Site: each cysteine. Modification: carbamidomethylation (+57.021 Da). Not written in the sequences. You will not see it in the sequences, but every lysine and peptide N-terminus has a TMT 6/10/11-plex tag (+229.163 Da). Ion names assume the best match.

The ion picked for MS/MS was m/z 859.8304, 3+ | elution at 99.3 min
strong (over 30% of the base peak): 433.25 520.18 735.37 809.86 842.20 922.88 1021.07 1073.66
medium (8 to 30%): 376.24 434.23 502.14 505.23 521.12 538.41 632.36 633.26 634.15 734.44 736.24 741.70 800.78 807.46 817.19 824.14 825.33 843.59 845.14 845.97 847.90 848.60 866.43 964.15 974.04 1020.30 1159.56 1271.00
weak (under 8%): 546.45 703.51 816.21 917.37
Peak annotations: 376.24: y1; 433.25: y2; 520.18: y3; 734.44: y5; 1073.66: y8; 505.23: b2; 546.45: b7²⁺; 809.86: b12²⁺; 866.43: b13²⁺; 922.88: b14²⁺; 633.26: b3 or y4; 964.15: b15-H2O²⁺ or y16-H2O²⁺; 434.23: y2 13C; 521.12: y3 13C
Match: FQQMDVLEGLNLLITISGK
Estimated confidence: very high
Cleavages seen: 9 of 18 | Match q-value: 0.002 | Protein: Misshapen-like kinase 1 (MINK1, Q8N4C8) | Neutral mass: 2576.469 Da | Order not shown by the fragments: F1-Q2, Q3-L7, E8-N11, T15-I16

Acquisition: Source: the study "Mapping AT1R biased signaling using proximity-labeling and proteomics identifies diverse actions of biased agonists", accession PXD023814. The sample is from Homo sapiens. Sample conditions: material: cells (streptavidin-enriched proximity-labeled proteins); genotype: doxycycline-inducible AT1R-APEX overexpression; extract: biotin-streptavidin enrichment; method: TMT multiplexed labeling, Orbitrap. Digestion protease: trypsin. MS2 fragmentation method: CID. The fragment scans are low resolution (about ±0.5 m/z).